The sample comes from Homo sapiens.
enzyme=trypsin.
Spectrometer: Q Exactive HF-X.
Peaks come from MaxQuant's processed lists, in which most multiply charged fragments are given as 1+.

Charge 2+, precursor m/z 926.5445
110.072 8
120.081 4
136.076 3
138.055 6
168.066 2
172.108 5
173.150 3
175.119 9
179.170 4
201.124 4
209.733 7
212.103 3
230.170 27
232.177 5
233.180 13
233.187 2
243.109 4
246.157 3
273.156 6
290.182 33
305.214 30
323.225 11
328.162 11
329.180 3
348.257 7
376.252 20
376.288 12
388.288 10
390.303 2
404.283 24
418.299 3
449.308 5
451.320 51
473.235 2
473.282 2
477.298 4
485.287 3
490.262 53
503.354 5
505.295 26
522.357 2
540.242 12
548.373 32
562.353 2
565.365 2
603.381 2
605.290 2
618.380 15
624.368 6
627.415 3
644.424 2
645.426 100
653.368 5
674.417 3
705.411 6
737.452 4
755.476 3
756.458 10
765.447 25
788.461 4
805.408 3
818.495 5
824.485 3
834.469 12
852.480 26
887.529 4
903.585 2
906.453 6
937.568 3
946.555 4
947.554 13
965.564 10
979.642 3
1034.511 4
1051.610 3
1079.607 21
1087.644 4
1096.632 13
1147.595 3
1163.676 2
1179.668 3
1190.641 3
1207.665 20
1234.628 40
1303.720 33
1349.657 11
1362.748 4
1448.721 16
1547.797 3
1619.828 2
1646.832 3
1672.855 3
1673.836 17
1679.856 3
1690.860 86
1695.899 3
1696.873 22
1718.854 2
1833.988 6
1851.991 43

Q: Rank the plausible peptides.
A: [TMTpro]-AEFLSLNQPPK[TMTpro]
How sure: fairly confident

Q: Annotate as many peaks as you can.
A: {"y1": 451.320, "y2": 548.373, "y3": 645.426, "y5": 887.529, "y7": 1087.644, "b1": 376.252, "b2": 505.295, "b4": 765.447, "b5": 852.480, "b6": 965.564, "b7": 1079.607, "b8": 1207.665, "y3-H2O": 627.415, "y4-H2O": 755.476, "y4-NH3": 756.458, "b5-H2O": 834.469, "b6-H2O": 947.554, "b8-NH3": 1190.641, "a1": 348.257, "a2": 477.298, "a3": 624.368, "a4": 737.452, "a5": 824.485, "a6": 937.568, "a7": 1051.610, "a8": 1179.668, "immonium F": 120.081, "cleaved tag": 305.214}

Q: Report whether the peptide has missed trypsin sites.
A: It has none.

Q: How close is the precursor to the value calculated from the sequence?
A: By calculation the m/z is 926.5448, which means an error of -0.4 ppm.